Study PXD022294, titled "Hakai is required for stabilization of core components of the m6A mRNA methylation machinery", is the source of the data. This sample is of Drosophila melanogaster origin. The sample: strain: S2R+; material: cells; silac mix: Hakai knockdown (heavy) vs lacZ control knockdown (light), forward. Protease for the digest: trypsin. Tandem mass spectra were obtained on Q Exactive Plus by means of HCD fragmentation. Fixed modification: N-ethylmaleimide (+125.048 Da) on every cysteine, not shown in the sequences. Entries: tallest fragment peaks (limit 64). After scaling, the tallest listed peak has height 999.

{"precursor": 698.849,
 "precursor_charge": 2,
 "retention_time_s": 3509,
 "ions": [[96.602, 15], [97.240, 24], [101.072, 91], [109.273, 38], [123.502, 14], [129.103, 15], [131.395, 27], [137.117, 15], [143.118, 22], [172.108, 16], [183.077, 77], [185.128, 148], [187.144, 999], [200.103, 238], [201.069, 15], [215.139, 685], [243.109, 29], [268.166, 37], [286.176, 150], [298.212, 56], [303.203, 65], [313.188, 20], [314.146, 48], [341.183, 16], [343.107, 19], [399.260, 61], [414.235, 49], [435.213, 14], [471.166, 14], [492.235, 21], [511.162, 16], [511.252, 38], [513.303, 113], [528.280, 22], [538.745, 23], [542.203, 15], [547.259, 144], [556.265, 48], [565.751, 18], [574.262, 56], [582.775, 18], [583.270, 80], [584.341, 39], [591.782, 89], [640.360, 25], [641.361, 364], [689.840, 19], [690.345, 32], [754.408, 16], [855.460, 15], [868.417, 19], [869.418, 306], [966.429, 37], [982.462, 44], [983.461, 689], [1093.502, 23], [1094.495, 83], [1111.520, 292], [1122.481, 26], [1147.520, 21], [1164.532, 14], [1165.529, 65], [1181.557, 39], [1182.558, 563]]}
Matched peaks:
| m/z | ion |
|---|---|
| 185.128 | y1 +R(+10) |
| 298.212 | y2 +I |
| 399.260 | y3 +T |
| 513.303 | y4 +N |
| 584.341 | y5 +A |
| 641.361 | y6 +G |
| 869.418 | y7 +C |
| 435.213 | y7^2 |
| 983.461 | y8 +N |
| 492.235 | y8^2 |
| 1111.520 | y9 +Q |
| 556.265 | y9^2 |
| 1182.558 | y10 +A |
| 591.782 | y10^2 |
| 215.139 | b2 +TL |
| 286.176 | b3 +A |
| 414.235 | b4 +Q |
| 528.280 | b5 +N |
| 966.429 | y8-NH3 |
| 1093.502 | y9-H2O |
| 1094.495 | y9-NH3 |
| 547.259 | y9-H2O^2 |
| 1165.529 | y10-NH3 |
| 582.775 | y10-H2O^2 |
| 583.270 | y10-NH3^2 |
| 268.166 | b3-H2O |
| 511.252 | b5-NH3 |
| 187.144 | a2 |
| 689.840 | prec-H2O^2 |
| 172.108 | int(AQ-CO) |
| 200.103 | int(AQ) |
| 243.109 | int(QN) |
| 313.188 | int(LAQ) |
| 314.146 | int(AQN) |
| 343.107 | int(NC) |
| 471.166 | int(QNC) |
| 542.203 | int(AQNC) |
| 101.072 | imm Q |
| 690.345 | prec-H2O^2 M+1 |
First choice: TLAQNCGANTIR(+10) [secure]
Mods: a heavy SILAC label on R12 | Theoretical neutral mass: 1395.6804 Da | Bond coverage: 10 of 11 | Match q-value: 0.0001 | Protein: T-complex protein 1 subunit gamma (CCT3, P48605) | Protein positions: 446-457 | Precursor neutral mass: 1395.683 Da